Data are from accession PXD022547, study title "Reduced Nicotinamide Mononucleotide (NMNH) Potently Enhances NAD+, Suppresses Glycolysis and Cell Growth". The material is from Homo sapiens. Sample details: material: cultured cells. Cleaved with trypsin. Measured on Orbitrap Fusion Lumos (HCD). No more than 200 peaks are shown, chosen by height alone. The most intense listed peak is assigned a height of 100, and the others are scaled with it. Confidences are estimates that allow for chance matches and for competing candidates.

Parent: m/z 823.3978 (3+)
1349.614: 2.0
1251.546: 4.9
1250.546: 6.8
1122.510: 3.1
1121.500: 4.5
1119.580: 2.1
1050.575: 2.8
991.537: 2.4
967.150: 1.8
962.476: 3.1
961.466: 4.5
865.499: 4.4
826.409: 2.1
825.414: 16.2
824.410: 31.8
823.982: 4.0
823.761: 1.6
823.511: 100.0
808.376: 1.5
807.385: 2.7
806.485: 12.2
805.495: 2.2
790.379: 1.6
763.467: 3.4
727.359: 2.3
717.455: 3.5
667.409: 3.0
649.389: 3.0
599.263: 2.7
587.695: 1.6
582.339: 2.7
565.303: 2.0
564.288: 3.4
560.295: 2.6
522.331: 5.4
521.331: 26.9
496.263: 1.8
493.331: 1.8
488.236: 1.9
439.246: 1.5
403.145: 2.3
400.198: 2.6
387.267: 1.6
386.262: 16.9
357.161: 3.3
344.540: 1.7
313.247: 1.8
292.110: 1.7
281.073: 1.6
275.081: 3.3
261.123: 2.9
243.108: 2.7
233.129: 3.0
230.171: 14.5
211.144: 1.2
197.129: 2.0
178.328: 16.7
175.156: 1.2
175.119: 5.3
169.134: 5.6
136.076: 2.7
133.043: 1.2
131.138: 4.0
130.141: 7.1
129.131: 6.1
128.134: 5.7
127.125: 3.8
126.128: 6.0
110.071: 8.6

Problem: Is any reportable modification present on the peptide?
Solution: Affirmative: a TMT 6/10/11-plex tag on K2, carbamidomethylation on C5 and carbamidomethylation on C10.

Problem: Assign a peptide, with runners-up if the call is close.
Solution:
  YK[TMT6plex]PVC[Carbamidomethyl]NQVEC[Carbamidomethyl]HPYFNQR (confident)

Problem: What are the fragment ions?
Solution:
| m/z | ion |
|---|---|
| 110.071 | imm(H) |
| 126.128 | reporter ion |
| 127.125 | reporter ion |
| 128.134 | reporter ion |
| 129.131 | reporter ion |
| 130.141 | reporter ion |
| 131.138 | reporter ion |
| 133.043 | imm(C(cam)) |
| 136.076 | imm(Y) |
| 169.134 | int PV-CO |
| 175.119 | y1 |
| 197.129 | int PV |
| 230.171 | tag ion |
| 233.129 | int PY-CO |
| 243.108 | int NQ |
| 261.123 | int PY |
| 275.081 | int C[Carbamidomethyl]N |
| 357.161 | int PVC[Carbamidomethyl] |
| 400.198 | y3-NH3 |
| 403.145 | int C[Carbamidomethyl]NQ |
| 439.246 | b5^2 |
| 493.331 | a2 |
| 496.263 | b6^2 |
| 521.331 | b2 |
| 522.331 | b2 isotope |
| 560.295 | b7^2 |
| 564.288 | y4 |
| 599.263 | int PVC[Carbamidomethyl]NQ |
| 717.455 | b4 |
| 727.359 | y5 |
| 807.385 | y6-NH3 |
| 961.466 | y7 |
| 962.476 | y7 isotope |
| 991.537 | b6 |
| 1119.580 | b7 |
| 1121.500 | y8 |
| 1122.510 | y8 isotope |
| 1250.546 | y9 |
| 1251.546 | y9 isotope |
| 1349.614 | y10 |